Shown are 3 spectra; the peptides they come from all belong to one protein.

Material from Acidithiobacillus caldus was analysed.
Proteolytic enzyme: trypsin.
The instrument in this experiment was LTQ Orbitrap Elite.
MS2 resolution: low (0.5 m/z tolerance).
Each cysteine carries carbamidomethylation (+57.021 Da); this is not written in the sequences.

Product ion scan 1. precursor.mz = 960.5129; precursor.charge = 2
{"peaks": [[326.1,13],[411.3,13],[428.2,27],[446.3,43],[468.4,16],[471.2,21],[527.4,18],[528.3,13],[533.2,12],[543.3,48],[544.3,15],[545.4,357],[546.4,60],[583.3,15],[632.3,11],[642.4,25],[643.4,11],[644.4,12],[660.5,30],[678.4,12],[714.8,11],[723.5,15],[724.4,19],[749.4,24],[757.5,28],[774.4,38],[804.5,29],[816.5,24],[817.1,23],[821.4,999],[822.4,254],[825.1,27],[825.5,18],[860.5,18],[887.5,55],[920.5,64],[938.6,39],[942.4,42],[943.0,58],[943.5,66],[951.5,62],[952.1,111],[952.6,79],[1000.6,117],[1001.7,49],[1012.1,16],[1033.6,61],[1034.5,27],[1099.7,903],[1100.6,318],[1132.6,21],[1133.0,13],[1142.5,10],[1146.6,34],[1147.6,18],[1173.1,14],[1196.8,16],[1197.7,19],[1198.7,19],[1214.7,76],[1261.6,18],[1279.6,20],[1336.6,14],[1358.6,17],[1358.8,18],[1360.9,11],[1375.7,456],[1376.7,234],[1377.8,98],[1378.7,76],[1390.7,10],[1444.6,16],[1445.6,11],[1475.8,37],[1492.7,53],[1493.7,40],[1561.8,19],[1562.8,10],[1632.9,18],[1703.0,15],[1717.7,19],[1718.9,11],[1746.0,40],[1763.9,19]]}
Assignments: {"545.4": "y5", "660.5": "y6 +D", "774.4": "y7 +N", "887.5": "y8 +I", "1000.6": "y9 +L", "1099.7": "y10 +V", "1214.7": "y11 +D", "1377.8": "y12 +Y", "1492.7": "y13 +D", "825.1": "y14++ +R", "428.2": "b4", "543.3": "b5 +D", "821.4": "b7 +YD", "920.5": "b8 +V", "1033.6": "b9 +L", "1146.6": "b10 +I", "1375.7": "b12 +ND", "1561.8": "b14 +SV", "1746.0": "b16 +AL", "642.4": "y6-H2O", "757.5": "y7-NH3", "1475.8": "y13-NH3", "804.5": "b7-NH3", "951.5": "precursor-H2O++", "544.3": "b5 isotope", "546.4": "y5 isotope", "822.4": "b7 isotope", "1001.7": "y9 isotope", "1034.5": "b9 isotope", "1100.6": "y10 isotope", "1147.6": "b10 isotope", "1376.7": "b12 isotope", "1378.7": "y12 isotope", "1493.7": "y13 isotope", "1562.8": "b14 isotope"}
Best hit: SIARDYDVLINDSVALR (prob. 99%)

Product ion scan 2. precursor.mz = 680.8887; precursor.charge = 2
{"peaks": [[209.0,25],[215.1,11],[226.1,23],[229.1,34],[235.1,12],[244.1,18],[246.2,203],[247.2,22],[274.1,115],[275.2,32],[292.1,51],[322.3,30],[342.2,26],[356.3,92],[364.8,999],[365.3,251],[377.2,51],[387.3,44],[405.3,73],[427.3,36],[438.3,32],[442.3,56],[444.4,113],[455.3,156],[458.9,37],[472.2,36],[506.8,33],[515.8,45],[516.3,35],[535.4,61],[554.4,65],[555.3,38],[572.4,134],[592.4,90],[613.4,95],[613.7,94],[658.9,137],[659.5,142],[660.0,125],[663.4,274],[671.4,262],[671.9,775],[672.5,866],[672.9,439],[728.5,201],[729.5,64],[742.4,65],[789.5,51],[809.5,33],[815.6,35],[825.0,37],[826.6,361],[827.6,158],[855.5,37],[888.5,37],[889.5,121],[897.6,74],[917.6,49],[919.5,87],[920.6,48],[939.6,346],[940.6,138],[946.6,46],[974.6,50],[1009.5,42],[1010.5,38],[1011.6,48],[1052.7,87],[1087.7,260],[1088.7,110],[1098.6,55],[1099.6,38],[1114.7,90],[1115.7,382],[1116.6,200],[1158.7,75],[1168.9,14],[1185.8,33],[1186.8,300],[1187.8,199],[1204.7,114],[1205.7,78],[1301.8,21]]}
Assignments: {"444.4": "y4", "572.4": "y5 +Q", "728.5": "y6 +R", "364.8": "y6++", "292.1": "b3 +GSF", "405.3": "b4 +L", "789.5": "b7 +IDR", "917.6": "b8 +Q", "974.6": "b9 +G", "1087.7": "b10 +I", "1186.8": "b11 +V", "427.3": "y4-NH3", "554.4": "y5-H2O", "826.6": "y7-NH3", "939.6": "y8-NH3", "1052.7": "y9-NH3", "1168.9": "b11-H2O", "377.2": "a4", "889.5": "a8", "946.6": "a9", "1158.7": "a11", "274.1": "b3-H2O or y2", "671.9": "precursor-H2O++", "729.5": "y6 isotope", "827.6": "y7-NH3 isotope", "940.6": "y8-NH3 isotope", "1088.7": "b10 isotope", "1187.8": "b11 isotope"}
Best hit: GSFLIDRQGIVR (prob. 99%)

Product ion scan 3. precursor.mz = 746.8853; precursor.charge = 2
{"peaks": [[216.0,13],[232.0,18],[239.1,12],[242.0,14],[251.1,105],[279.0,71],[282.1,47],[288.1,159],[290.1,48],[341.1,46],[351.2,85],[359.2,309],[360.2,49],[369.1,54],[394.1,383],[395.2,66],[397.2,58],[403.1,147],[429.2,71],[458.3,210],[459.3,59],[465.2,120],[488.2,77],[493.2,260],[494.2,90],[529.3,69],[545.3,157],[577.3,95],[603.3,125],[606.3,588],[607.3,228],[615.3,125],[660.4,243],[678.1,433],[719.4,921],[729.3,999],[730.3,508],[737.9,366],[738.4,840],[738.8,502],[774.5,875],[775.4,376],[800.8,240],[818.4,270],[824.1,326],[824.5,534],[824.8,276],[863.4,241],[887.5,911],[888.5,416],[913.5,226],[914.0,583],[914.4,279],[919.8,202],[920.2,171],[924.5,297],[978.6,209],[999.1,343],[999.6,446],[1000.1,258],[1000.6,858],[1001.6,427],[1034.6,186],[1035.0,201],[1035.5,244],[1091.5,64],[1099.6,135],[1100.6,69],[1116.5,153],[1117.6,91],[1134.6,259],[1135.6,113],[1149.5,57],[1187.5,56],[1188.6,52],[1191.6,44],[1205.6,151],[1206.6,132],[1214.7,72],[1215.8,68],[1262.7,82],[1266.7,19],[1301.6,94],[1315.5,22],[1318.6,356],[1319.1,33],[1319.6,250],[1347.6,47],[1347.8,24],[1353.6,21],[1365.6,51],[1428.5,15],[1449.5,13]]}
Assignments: {"288.1": "y2 +LR", "359.2": "y3 +A", "458.3": "y4 +V", "545.3": "y5 +S", "660.4": "y6 +D", "774.5": "y7 +N", "887.5": "y8 +I", "1000.6": "y9 +L", "1099.6": "y10 +V", "1214.7": "y11 +D", "279.0": "b2 +DY", "394.1": "b3 +D", "493.2": "b4 +V", "606.3": "b5 +L", "719.4": "b6 +I", "1035.5": "b9 +NDS", "1134.6": "b10 +V", "1205.6": "b11 +A", "1318.6": "b12 +L", "1116.5": "b10-H2O", "1187.5": "b11-H2O", "1301.6": "b12-NH3", "251.1": "a2", "465.2": "a4", "738.4": "precursor-H2O++", "360.2": "y3 isotope", "395.2": "b3 isotope", "459.3": "y4 isotope", "494.2": "b4 isotope", "607.3": "b5 isotope", "775.4": "y7 isotope", "888.5": "y8 isotope", "1001.6": "y9 isotope", "1100.6": "y10 isotope", "1135.6": "b10 isotope", "1206.6": "b11 isotope", "1215.8": "y11 isotope"}
Best hit: DYDVLINDSVALR (prob. 99%)

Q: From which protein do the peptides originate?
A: Thioredoxin peroxidase (BAE27_10645, A0A1E7YS80).

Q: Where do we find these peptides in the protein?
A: SIARDYDVLINDSVALR (110-126), DYDVLINDSVALR (114-126), GSFLIDRQGIVR (127-138).

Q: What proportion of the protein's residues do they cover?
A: 29 of 200 residues (14%).